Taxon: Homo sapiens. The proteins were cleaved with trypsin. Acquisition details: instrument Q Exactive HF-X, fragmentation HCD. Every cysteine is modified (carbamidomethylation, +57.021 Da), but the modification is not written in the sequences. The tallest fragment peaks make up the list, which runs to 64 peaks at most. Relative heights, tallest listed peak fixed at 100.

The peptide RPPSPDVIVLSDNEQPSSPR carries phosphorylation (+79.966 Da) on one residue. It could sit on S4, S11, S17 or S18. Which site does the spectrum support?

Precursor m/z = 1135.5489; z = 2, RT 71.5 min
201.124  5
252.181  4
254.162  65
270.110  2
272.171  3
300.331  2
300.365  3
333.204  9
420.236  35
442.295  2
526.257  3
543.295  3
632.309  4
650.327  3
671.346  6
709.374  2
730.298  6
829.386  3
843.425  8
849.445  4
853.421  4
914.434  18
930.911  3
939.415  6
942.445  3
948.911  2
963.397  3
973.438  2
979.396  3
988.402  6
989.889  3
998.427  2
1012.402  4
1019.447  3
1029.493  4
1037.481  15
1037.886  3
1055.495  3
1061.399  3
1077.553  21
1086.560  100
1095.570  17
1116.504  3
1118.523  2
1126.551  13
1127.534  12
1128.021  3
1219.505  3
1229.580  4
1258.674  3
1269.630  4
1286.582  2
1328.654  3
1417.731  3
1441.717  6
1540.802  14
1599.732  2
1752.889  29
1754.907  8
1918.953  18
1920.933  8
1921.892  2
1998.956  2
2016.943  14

Answer: S4 (RPPS[+79.9663]PDVIVLSDNEQPSSPR). The evidence from b(6) at 730.298, y(14) at 1540.802 and y(16) at 1752.889 fits S4 and not S11. The signal assigned to y(8) at 914.434, y(14) at 1540.802 and y(16) at 1752.889 is compatible with S4 and not with S17. The ions y(8) at 914.434, y(14) at 1540.802 and y(16) at 1752.889 fit S4 and not S18.

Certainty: 95%
Lower-ranked matches: PRPS[+79.9663]PDVIVLSDNEQPSSPR - 5%
Fragment ions (best match): 201.124 = internal LS, 254.162 = b(2), 272.171 = y(2), 333.204 = b(3)-H2O, 420.236 = b(4)-H3PO4, 526.257 = y(5)-NH3, 543.295 = y(5), 632.309 = b(6)-H3PO4, 671.346 = y(6), 730.298 = b(6), 914.434 = y(8), 942.445 = b(8), 1086.560 = parent-H3PO4²⁺, 1116.504 = y(10), 1126.551 = parent-H2O²⁺, 1229.580 = y(11), 1258.674 = b(12)-H3PO4, 1328.654 = y(12), 1441.717 = y(13), 1540.802 = y(14), 1599.732 = b(14), 1752.889 = y(16), 1918.953 = y(18)-H3PO4, 1998.956 = b(18), 2016.943 = y(18)